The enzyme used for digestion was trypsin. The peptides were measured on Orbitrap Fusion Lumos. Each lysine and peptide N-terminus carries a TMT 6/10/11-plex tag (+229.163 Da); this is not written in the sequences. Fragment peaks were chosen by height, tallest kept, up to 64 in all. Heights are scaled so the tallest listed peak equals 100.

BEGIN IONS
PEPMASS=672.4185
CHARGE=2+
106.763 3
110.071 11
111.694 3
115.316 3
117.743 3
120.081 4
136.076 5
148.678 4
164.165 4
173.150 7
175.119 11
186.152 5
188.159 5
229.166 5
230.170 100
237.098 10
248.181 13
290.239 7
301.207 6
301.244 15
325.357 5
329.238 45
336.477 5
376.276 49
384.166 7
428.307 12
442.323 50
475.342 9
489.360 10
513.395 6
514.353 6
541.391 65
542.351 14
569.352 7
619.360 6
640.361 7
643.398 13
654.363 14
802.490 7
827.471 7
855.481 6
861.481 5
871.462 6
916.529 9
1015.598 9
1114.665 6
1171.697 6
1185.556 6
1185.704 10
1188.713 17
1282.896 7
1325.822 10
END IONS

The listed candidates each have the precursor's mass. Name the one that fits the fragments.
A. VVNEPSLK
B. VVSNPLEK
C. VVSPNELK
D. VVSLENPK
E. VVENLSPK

VVNEPSLK, option A.

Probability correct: 0.95
What each peak is: 230.170 is whole tag, 376.276 is y1, 329.238 is b1, 301.244 is a1, 542.351 is b3, 654.363 is b4-NH3, 428.307 is b2, 489.360 is y2, 1015.598 is y7, 916.529 is y6, 802.490 is y5, 855.481 is b6, 514.353 is a3